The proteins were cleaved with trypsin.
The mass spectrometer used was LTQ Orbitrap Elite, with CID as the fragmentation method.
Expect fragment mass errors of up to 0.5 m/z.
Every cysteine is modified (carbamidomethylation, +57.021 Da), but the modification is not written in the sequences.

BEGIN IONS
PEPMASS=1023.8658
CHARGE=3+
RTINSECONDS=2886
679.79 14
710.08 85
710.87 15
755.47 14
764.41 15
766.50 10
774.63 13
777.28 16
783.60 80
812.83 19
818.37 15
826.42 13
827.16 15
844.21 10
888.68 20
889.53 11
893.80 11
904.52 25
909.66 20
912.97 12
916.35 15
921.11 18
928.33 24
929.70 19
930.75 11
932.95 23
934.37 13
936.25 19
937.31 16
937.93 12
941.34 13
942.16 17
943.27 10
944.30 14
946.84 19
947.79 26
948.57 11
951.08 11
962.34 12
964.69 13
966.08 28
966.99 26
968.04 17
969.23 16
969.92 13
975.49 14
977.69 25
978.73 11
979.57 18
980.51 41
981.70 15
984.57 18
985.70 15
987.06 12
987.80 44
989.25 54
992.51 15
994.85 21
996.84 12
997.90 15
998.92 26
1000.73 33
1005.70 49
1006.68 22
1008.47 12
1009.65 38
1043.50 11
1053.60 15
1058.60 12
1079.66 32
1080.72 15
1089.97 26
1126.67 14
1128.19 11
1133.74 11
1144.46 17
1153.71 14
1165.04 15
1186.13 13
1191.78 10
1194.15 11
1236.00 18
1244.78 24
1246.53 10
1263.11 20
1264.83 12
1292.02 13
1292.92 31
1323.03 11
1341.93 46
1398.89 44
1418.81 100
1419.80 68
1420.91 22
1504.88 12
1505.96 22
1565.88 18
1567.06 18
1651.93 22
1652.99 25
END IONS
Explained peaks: nothing assigned
Top candidate: unidentified
Neutral mass: 3068.576 Da